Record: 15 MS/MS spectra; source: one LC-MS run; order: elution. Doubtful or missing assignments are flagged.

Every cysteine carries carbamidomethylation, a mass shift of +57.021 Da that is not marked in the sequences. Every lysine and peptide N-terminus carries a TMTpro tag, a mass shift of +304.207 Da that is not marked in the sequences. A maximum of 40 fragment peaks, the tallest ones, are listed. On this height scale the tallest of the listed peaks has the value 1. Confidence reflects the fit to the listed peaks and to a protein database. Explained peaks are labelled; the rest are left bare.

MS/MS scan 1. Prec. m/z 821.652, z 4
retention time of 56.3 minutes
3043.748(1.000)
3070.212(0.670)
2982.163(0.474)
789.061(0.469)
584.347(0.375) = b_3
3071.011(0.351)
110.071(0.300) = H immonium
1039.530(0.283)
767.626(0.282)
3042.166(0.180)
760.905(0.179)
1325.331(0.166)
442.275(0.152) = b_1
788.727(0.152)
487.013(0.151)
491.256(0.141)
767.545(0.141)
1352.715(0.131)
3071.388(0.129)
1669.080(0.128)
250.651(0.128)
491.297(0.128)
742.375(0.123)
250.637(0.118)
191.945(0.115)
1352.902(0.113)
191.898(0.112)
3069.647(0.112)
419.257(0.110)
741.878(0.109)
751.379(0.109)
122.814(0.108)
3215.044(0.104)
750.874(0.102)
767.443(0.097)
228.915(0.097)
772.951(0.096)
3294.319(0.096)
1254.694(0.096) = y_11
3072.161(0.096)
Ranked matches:
1) HAAPSSNAS(ph)PPEGFASHSLQTSDVVIHR - speculative, 30%
2) HAAPS(ph)SNASPPEGFASHSLQTSDVVIHR - speculative, 10%
3) HAAPSS(ph)NASPPEGFASHSLQTSDVVIHR - speculative, 10%

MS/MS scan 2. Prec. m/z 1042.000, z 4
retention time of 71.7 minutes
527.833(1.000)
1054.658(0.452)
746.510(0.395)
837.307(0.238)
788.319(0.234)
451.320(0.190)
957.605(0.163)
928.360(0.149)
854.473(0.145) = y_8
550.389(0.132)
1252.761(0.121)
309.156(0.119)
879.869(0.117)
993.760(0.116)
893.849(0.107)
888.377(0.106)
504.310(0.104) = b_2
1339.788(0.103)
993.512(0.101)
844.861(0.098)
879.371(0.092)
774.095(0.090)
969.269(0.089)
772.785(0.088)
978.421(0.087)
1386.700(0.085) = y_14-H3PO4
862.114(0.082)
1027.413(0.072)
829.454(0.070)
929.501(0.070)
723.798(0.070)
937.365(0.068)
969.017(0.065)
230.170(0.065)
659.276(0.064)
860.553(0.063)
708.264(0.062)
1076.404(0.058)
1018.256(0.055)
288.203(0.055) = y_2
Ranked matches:
1) AQPS(ph)DNAPEKGNKSPS(ph)PPPDGS(ph)PAATPEIR - speculative, 20%
2) AQPS(ph)DNAPEKGNKS(ph)PSPPPDGS(ph)PAATPEIR - speculative, 15%
3) AQPSDNAPEKGNKS(ph)PS(ph)PPPDGS(ph)PAATPEIR - speculative, 5%

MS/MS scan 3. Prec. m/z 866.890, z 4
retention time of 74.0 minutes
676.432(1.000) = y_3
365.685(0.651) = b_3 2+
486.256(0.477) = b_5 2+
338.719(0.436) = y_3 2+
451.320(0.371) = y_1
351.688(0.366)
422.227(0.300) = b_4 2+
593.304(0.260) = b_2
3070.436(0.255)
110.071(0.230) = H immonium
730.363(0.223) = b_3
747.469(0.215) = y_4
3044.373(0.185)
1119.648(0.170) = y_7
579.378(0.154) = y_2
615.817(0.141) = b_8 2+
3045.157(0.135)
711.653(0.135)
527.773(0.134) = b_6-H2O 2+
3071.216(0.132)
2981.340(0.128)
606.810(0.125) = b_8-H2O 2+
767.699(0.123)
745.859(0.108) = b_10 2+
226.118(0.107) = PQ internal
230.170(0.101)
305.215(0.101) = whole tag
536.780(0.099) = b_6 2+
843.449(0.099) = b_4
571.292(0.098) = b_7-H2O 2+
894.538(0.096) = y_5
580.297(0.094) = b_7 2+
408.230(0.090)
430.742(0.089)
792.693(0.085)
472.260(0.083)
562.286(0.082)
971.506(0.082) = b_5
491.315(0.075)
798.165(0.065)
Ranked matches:
1) CQHLQTSAMETS(ph)RS(ph)PS(ph)PQFAPQK - tentative, 50%
2) CQHLQTSAMET(ph)SRS(ph)PS(ph)PQFAPQK - speculative, 25%
3) CQHLQTSAMET(ph)S(ph)RSPS(ph)PQFAPQK - speculative, 5%

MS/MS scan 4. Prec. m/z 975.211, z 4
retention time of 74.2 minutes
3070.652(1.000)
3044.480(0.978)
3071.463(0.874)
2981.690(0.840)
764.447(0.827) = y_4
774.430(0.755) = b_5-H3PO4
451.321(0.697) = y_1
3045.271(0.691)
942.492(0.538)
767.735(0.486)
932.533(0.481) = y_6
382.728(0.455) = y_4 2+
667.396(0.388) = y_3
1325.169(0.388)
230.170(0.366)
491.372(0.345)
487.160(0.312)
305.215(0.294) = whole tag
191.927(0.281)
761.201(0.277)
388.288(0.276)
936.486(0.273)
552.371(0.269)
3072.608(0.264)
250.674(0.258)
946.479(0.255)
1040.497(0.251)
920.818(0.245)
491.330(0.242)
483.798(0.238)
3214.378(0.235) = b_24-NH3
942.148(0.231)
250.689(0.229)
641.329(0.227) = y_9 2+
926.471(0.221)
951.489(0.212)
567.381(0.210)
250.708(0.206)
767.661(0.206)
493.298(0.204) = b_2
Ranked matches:
1) TSPTT(ph)PEASTTNS(ph)PCTSKPAT(ph)PAPSEK - speculative, 30%
2) TSPT(ph)TPEASTTNS(ph)PCTSKPAT(ph)PAPSEK - speculative, 15%
3) TSPTT(ph)PEAS(ph)TTNSPCTSKPAT(ph)PAPSEK - speculative, 10%
4) TSPTT(ph)PEASTTNSPCTS(ph)KPAT(ph)PAPSEK - speculative, 5%

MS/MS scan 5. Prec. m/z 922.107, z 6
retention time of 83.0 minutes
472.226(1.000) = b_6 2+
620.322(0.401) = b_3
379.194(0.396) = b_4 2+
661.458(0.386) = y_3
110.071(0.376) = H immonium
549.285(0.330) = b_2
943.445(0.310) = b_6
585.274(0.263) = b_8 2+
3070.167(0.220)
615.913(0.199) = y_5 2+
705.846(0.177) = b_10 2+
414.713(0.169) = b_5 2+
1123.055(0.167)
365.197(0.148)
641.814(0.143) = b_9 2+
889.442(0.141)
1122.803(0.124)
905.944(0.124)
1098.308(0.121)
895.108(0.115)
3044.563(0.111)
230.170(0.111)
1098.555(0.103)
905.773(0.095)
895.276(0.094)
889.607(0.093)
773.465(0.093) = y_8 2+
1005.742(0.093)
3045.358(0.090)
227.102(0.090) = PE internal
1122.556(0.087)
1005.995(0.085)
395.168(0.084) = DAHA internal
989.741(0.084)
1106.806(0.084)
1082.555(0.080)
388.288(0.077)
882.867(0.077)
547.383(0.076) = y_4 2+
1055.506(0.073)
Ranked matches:
1) EDAHADPEIQPM(ox)KEDDGTFGEYRS(ph)FES(ph)DAEDHKPLK with an M+1 precursor - speculative, 30%
2) EDAHADPEIQPM(ox)KEDDGT(ph)FGEYRS(ph)FESDAEDHKPLK with an M+1 precursor - speculative, 15%
3) EDAHADPEIQPM(ox)KEDDGT(ph)FGEYRSFES(ph)DAEDHKPLK with an M+1 precursor - speculative, 15%
4) EDAHADPEIQPM(ox)KEDDGTFGEY(ph)RS(ph)FESDAEDHKPLK with an M+1 precursor - speculative, 10%

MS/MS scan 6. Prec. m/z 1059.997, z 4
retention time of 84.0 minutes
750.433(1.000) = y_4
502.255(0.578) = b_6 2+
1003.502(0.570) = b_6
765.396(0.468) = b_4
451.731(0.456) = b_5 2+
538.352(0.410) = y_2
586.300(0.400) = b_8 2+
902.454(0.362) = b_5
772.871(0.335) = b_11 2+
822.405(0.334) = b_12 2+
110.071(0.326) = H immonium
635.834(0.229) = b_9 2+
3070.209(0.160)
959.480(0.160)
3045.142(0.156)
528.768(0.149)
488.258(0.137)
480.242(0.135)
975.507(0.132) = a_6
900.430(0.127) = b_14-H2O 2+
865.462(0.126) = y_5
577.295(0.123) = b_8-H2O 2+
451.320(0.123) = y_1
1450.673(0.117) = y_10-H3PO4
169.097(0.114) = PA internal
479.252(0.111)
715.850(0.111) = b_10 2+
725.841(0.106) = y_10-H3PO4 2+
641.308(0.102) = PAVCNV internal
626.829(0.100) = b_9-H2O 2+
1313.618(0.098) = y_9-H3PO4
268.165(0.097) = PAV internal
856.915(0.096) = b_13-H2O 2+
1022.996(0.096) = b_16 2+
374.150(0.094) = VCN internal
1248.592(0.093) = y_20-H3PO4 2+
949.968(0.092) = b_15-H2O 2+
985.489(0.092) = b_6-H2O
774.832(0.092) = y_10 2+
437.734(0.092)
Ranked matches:
1) TETEHTPAVCNVSSVQN(deam)GIM(ox)LVHTDS(ph)YDPDSK - fair, 65%
2) TETEHTPAVCNVSSVQNGIM(ox)LVHTDS(ph)YDPDSK with an M+1 precursor - speculative, 10%
3) TETEHTPAVCNVSSVQNGIM(ox)LVHT(ph)DSYDPDSK with an M+1 precursor - speculative, 10%

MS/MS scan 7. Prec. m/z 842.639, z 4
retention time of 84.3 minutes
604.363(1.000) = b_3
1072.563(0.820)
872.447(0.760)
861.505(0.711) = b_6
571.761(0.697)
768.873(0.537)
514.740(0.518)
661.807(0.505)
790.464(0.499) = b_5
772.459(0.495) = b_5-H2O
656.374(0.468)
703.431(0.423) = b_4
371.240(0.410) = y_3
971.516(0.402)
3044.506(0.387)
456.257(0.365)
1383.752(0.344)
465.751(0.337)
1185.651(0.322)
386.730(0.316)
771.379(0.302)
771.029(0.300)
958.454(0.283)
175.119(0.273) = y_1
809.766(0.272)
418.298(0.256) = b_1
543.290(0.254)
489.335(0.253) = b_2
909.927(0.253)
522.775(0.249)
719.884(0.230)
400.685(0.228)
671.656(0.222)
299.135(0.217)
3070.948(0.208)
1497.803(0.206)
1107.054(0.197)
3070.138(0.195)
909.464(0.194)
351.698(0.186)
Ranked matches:
1) LADVSAPS(ph)GGPPPPHS(ph)PYSGPPSRGS(ph)PVR - speculative, 15%
2) LADVSAPSGGPPPPHS(ph)PYSGPPS(ph)RGS(ph)PVR - speculative, 15%
3) LADVSAPSGGPPPPHS(ph)PYS(ph)GPPSRGS(ph)PVR - speculative, 10%
4) LADVSAPS(ph)GGPPPPHS(ph)PYS(ph)GPPSRGSPVR - speculative, 5%

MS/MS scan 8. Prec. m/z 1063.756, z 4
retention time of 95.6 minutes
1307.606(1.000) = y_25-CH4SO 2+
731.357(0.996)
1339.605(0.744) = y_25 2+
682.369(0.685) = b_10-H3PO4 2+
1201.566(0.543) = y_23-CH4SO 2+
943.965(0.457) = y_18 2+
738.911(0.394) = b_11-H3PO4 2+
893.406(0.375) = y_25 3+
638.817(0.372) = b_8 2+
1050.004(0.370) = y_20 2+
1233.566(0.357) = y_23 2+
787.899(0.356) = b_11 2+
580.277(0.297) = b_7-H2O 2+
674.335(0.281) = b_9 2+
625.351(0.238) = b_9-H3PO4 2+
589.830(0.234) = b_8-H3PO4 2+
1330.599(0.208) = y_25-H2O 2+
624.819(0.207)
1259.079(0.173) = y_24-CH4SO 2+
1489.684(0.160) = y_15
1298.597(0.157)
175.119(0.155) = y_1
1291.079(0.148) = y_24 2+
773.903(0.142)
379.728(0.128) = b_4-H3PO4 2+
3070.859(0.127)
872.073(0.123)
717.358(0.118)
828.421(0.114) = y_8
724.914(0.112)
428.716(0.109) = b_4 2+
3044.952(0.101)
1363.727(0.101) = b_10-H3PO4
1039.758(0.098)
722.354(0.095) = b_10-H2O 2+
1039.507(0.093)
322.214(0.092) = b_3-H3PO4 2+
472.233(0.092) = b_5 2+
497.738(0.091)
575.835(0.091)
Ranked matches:
1) RLS(ph)DSSFVANLPN(deam)GYM(ox)PDLQRPESSSSSPASPATER - good, 90%
Intensity explained: 77%

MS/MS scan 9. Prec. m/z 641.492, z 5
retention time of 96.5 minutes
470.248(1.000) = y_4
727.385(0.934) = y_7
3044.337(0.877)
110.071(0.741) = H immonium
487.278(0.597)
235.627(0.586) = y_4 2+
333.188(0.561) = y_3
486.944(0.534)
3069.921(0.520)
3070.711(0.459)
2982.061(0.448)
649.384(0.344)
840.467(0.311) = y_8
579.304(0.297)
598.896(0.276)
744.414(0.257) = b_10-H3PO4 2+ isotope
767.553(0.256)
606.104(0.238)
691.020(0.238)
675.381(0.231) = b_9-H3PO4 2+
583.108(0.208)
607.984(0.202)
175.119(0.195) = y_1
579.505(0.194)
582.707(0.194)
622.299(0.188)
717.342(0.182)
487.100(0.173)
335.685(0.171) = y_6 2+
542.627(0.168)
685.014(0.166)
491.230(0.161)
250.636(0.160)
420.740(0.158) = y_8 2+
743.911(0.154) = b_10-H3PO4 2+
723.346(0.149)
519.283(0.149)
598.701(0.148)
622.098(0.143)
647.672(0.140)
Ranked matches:
1) LRPYFEGLS(ph)HSS(ph)S(ph)QTEIGSIHSAR - speculative, 20%
2) LRPYFEGLS(ph)HS(ph)SS(ph)QTEIGSIHSAR - speculative, 15%
3) LRPYFEGLS(ph)HSSS(ph)QT(ph)EIGSIHSAR - speculative, 10%
4) LRPYFEGLS(ph)HS(ph)S(ph)SQTEIGSIHSAR - speculative, 10%

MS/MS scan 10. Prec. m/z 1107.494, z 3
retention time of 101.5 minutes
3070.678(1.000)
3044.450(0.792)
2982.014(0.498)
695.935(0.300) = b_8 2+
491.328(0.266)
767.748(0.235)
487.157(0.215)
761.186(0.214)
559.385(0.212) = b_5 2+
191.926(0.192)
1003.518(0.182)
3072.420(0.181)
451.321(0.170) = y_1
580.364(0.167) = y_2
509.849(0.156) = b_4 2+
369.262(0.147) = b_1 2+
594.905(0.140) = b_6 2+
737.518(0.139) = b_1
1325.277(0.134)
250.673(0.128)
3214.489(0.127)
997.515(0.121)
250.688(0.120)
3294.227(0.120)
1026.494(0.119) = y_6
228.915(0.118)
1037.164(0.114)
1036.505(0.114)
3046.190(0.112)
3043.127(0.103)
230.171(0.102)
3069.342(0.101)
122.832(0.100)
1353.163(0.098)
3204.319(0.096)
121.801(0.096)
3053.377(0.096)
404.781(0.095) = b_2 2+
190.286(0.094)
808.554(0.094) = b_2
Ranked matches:
1) KAPLVASDSSS(ph)S(ph)GGS(ph)DSEDDEK - speculative, 10%
2) KAPLVASDSS(ph)SS(ph)GGS(ph)DSEDDEK - speculative, 10%
3) KAPLVASDS(ph)SSS(ph)GGS(ph)DSEDDEK - speculative, 10%
4) KAPLVASDSS(ph)S(ph)SGGS(ph)DSEDDEK - speculative, 10%

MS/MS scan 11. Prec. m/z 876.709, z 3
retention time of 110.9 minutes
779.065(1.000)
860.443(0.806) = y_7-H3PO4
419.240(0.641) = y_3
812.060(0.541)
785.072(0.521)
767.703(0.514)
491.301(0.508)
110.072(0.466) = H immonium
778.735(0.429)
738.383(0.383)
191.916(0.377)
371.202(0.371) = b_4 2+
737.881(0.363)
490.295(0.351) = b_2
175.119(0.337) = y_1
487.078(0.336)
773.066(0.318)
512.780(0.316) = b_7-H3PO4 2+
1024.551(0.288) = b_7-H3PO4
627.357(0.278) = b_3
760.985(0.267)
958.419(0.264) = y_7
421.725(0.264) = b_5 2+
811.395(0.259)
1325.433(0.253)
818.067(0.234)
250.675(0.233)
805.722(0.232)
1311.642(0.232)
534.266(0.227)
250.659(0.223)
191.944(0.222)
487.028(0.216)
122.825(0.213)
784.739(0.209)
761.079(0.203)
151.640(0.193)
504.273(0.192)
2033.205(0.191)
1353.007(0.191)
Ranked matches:
1) GQHNTLS(ph)PFHS(ph)PFQS(ph)PFR - fair, 80%

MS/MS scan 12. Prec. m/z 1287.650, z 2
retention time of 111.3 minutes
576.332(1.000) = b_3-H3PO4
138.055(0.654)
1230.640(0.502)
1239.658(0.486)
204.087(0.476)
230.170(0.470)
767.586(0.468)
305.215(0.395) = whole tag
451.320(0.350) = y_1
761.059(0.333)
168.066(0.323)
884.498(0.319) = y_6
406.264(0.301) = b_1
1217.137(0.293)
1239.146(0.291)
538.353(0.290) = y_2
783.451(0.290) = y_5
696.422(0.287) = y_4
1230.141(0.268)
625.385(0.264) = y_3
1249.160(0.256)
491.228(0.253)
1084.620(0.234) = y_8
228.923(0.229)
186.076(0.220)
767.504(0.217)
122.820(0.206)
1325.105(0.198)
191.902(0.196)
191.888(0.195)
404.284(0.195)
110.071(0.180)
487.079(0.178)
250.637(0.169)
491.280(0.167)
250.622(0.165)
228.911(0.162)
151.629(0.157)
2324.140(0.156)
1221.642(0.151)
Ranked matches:
1) TTS(ph)PDLFESQSLTSASSK - good, 85%
2) TT(ph)SPDLFESQSLTSASSK - speculative, 5%
Intensity explained: 31%

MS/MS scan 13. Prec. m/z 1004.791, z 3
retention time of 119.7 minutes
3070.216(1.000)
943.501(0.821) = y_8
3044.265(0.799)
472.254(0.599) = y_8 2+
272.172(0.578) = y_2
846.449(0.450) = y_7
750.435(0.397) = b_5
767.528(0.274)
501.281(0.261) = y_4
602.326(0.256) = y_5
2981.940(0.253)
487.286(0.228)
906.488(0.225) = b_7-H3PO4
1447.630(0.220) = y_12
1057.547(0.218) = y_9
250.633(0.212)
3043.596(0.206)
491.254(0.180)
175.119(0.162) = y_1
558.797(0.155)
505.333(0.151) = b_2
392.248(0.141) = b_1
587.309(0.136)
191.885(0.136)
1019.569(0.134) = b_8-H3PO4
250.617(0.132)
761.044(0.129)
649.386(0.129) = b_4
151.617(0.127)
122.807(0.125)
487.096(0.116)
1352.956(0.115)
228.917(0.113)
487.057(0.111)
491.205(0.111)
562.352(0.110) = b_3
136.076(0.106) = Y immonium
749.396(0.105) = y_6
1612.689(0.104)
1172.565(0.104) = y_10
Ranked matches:
1) SIGSTS(ph)SIDGLYDCDNPPFTTQPR - tentative, 55%
2) SIGSTSS(ph)IDGLYDCDNPPFTTQPR - tentative, 40%

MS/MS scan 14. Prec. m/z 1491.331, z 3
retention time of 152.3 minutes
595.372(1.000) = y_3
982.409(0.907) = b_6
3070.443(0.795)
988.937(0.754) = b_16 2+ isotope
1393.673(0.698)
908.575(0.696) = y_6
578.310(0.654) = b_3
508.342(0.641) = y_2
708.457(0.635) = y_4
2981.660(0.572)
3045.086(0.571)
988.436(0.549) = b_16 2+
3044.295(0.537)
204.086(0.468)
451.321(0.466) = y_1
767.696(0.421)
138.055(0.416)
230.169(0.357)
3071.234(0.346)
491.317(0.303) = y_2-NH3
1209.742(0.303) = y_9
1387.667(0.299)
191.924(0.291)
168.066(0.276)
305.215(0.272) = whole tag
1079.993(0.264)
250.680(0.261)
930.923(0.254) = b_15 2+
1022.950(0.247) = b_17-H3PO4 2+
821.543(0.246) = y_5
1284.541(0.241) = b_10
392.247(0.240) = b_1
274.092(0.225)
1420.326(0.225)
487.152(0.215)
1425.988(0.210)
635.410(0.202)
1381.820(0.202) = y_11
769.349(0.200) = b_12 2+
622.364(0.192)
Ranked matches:
1) SADECDGGSTPRPPEDS(ph)LS(ph)GDS(ph)DVDTASTISLLSGK - good, 85%
Intensity explained: 53%

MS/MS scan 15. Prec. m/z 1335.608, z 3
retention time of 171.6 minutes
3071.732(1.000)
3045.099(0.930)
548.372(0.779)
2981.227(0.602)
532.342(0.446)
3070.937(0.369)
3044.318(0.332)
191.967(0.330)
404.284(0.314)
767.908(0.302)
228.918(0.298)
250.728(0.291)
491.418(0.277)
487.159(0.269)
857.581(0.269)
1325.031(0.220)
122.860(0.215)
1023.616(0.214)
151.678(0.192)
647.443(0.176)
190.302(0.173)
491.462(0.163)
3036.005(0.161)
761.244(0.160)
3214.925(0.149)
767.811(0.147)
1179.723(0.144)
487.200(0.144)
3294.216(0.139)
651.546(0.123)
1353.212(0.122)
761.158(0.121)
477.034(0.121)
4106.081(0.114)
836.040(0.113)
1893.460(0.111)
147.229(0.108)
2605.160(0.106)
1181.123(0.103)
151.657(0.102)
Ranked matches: no confident match

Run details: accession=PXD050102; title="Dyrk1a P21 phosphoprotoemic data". This sample is of Mus musculus origin. The sample: material: whole brain; time: postnatal day 21; extract: phosphopeptide immunoaffinity enrichment. Digestion of the proteins employed trypsin. Instrument: Orbitrap Fusion, HCD.